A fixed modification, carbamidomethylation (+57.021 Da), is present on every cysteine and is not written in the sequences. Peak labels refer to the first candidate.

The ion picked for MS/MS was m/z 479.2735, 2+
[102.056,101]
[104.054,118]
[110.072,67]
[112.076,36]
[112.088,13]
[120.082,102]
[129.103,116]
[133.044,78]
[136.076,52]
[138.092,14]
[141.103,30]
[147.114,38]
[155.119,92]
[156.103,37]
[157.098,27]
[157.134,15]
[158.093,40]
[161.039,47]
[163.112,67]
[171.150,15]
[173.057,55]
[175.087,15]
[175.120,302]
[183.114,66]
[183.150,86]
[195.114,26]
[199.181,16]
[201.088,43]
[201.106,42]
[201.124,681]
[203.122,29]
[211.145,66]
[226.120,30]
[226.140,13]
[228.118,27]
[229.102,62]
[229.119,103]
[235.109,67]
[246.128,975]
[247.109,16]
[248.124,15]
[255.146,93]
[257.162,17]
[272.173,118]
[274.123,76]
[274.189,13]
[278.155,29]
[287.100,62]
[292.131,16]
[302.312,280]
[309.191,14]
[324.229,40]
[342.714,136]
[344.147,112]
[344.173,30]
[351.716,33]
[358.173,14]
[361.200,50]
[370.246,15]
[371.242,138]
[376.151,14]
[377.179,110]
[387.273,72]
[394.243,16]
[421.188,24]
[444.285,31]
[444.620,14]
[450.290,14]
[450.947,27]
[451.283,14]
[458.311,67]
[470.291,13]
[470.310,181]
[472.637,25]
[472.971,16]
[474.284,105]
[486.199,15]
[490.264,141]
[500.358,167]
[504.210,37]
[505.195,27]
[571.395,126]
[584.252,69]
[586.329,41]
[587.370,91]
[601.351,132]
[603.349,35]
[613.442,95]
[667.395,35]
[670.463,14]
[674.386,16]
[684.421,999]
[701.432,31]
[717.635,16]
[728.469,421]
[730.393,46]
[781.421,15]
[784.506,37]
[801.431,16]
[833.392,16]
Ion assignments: y1 at 175.12; y2 at 361.20; y3 at 474.28; y4 at 587.37; y5 at 684.42; y5++ at 342.71; b2 at 274.12; y1-NH3 at 158.09; y2-NH3 at 344.17; y5-NH3 at 667.40; a1 at 133.04; a2 at 246.13; int(LPL) at 324.23; imm R-NH3 at 112.09
Putative peptide: CLPLIWR
Conf.: 98%
Formula: C45H72N12O9S
Calculated monoisotopic mass: 956.5266 Da
Mass error: +6.1 ppm
Backbone bonds with an ion: 5 of 6
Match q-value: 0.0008
From protein: CD320 antigen (CD320, A6QNY1)
Location: 66-72
Taxon: Bos taurus

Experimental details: Sample origin: Bos taurus. The sample: material: in vitro matured oocytes (pool of 200). Proteolysis was carried out with trypsin. The instrument used was Q Exactive.